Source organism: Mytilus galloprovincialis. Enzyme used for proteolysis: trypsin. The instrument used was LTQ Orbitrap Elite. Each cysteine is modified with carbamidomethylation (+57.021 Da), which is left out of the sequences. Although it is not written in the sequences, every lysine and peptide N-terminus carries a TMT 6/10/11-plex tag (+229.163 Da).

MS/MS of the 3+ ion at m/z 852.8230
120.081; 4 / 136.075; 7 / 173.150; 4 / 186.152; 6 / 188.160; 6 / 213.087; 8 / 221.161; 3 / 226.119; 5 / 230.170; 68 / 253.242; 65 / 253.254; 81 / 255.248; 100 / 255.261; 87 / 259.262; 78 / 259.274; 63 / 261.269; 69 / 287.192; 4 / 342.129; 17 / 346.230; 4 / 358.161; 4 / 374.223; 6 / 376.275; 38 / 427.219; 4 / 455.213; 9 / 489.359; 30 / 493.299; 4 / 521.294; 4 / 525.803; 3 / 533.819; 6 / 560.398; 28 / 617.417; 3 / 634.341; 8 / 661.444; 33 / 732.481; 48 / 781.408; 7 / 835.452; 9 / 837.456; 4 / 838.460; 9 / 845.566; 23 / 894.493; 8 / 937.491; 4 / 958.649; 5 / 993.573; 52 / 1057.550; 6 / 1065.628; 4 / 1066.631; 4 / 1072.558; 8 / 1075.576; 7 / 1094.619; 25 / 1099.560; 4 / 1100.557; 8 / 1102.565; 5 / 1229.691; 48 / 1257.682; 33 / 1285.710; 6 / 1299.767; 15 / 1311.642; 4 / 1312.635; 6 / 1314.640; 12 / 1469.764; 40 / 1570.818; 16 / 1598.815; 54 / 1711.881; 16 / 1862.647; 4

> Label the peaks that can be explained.
376.275 -> y1; 489.359 -> y2; 560.398 -> y3; 661.444 -> y4; 732.481 -> y5; 845.566 -> y6; 958.649 -> y7; 1299.767 -> y10; 287.192 -> b1; 374.223 -> b2; 521.294 -> b3; 993.573 -> b5; 1094.619 -> b6; 1257.682 -> b7; 1469.764 -> b9; 1598.815 -> b10; 1711.881 -> b11; 346.230 -> a2; 493.299 -> a3; 1066.631 -> a6; 1229.691 -> a7; 1570.818 -> a10; 342.129 -> int. PDE; 358.161 -> int. DEL; 455.213 -> int. PDEL; 120.081 -> immonium F; 136.075 -> immonium Y; 230.170 -> intact tag

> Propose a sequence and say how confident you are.
1) GSFKDTYPDELLATALK [99%]